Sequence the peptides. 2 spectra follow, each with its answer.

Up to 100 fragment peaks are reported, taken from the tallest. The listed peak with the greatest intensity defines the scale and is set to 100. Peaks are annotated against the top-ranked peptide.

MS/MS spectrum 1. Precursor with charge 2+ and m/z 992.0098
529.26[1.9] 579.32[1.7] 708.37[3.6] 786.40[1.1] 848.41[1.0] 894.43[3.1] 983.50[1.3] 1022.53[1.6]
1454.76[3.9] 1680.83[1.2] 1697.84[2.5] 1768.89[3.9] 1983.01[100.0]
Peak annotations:
  529.26 b5
  579.32 y5
  708.37 y6
  848.41 b8
  894.43 y8
  983.50 parent-17^2
  1022.53 y9
  1454.76 y13
  1680.83 y15-17
  1697.84 y15
  1768.89 y16
  1983.01 parent
First choice: TIAQDYGVLKADEGISFR (90%)
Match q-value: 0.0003; Neutral mass: 1982.005 Da

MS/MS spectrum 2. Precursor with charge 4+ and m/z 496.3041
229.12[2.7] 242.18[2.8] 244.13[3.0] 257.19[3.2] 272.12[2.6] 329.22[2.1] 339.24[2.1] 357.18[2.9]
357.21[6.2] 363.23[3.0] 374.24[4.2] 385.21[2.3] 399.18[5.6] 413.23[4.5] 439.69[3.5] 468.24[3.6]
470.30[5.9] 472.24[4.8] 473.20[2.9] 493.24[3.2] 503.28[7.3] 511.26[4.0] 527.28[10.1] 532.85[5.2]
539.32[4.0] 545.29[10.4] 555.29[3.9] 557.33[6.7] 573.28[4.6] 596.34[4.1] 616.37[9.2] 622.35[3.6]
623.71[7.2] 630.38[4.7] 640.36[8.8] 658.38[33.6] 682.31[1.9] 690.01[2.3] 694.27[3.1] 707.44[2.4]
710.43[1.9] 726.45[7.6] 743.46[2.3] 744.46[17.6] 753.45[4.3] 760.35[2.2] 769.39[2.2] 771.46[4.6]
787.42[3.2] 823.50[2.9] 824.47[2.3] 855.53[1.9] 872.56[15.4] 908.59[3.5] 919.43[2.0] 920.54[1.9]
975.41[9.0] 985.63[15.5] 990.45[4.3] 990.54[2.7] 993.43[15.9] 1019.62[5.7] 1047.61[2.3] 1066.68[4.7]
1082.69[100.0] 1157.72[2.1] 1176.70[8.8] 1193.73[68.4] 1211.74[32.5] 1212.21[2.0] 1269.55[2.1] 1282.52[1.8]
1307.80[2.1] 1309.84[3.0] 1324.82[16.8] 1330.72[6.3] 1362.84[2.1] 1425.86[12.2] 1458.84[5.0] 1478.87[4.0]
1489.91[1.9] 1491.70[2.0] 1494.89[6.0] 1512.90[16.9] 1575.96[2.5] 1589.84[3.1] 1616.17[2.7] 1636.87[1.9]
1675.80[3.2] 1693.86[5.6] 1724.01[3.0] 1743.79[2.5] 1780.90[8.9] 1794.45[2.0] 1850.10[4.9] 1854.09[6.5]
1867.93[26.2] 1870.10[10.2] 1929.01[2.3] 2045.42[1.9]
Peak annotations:
  242.18 b2
  329.22 a3
  357.21 b3
  374.24 y3
  470.30 b4
  503.28 y4
  539.32 b5-18
  557.33 b5
  616.37 y5
  623.71 y16^3
  630.38 a6
  640.36 b6-18
  658.38 b6
  753.45 b7-18
  771.46 b7
First choice: IKDLSTIEPLKQLENLK (90%)
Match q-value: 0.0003; Neutral mass: 1981.187 Da

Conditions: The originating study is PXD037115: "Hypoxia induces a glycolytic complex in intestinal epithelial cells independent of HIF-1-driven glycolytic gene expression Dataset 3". Species of origin: Homo sapiens. The study asks how hypoxia promotes glycolysis beyond HIF-1-driven transcription of glycolytic enzymes. Rate-limiting glycolytic enzymes were immunoprecipitated from Caco-2 intestinal epithelial cells kept in normoxia or hypoxia (1% O2), and their interactomes were analysed by mass spectrometry. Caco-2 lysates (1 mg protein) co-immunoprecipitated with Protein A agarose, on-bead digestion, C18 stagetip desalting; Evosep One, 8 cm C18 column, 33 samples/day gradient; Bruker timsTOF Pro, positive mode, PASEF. Sample details: strain: Caco-2; material: cells. Digestion protease: trypsin. Peaks come from MaxQuant's processed lists, in which most multiply charged fragments are given as 1+.